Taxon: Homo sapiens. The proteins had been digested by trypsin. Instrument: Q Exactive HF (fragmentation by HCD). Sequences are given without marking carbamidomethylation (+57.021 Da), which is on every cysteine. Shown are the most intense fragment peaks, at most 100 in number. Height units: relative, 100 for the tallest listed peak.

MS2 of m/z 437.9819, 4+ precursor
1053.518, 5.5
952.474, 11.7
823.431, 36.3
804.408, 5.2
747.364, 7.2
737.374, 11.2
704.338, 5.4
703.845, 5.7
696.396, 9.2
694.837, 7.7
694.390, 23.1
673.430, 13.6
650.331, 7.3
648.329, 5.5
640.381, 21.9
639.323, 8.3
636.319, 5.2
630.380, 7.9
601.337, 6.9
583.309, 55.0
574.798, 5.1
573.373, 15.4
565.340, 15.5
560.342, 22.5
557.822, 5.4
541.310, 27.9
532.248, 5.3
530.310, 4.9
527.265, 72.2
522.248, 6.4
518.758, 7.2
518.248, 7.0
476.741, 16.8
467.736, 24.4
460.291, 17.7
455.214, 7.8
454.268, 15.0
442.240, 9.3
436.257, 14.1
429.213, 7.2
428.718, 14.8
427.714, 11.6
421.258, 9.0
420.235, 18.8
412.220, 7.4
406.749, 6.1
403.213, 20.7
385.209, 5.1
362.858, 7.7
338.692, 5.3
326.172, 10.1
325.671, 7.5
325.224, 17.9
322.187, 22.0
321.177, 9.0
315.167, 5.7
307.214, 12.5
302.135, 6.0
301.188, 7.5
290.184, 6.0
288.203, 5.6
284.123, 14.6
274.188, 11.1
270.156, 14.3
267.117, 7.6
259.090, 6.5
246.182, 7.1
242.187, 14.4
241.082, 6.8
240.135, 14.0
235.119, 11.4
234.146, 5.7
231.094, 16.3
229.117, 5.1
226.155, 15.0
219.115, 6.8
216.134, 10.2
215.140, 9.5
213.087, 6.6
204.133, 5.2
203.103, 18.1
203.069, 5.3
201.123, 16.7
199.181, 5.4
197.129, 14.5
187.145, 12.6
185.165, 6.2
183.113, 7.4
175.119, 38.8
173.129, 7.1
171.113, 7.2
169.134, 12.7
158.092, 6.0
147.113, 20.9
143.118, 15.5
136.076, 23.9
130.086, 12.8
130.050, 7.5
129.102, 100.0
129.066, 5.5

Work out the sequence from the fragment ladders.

The precursor has m/z 437.9819 and charge 4+, which gives a neutral mass of 1747.898 Da.

y series, read from the C-terminus, beginning at water plus a proton (19.018):
y1 175.119: +156.101 = R
y2 274.188: +99.069 = V
y4 565.340: +291.152 = a gap (could be K + Y, in either order)
y5 694.390: +129.050 = E
y6 823.431: +129.041 = E
y7 952.474: +129.043 = E
y8 1053.518: +101.044 = T
From the last y ion up to MH+: 695.39 = a gap (residues unknown)

Starting from a proton (1.007), the b series reads from the N-terminus:
b2 226.155: +225.148 = a gap (could be K + P, in either order)
b3 325.224: +99.069 = V
b4 454.268: +129.044 = E
b5 583.309: +129.041 = E
b6 696.396: +113.087 = L/I

What the steps support is [gap 225.148]VEELTEEE[gap 291.152]VR; they leave the rest open. L = Leu or Ile.

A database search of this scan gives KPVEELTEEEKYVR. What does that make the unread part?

- KP: calculated 225.148, observed 225.148
- KY: calculated 291.158, observed 291.152
Calculated mass 1747.899 Da; observed 1747.898 Da.

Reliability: very high
Assigned peaks: 175.119 y1+ +R | 274.188 y2+ +V | 565.340 y4+ +KY | 694.390 y5+ +E | 823.431 y6+ +E | 412.220 y6++ | 952.474 y7+ +E | 476.741 y7++ | 1053.518 y8+ +T | 527.265 y8++ | 648.329 y10++ +EL | 226.155 b2+ +KP | 325.224 b3+ +V | 454.268 b4+ +E | 583.309 b5+ +E | 696.396 b6+ +L | 158.092 y1-NH3+ | 338.692 y5-H2O++ | 403.213 y6-H2O++ | 467.736 y7-H2O++ | 574.798 y9-H2O++ | 639.323 y10-H2O++ | 703.845 y11-H2O++ | 704.338 y11-NH3++ | 307.214 b3-H2O+ | 436.257 b4-H2O+ | 326.172 int(PVE) | 455.214 int(PVEE) | 136.076 immonium Y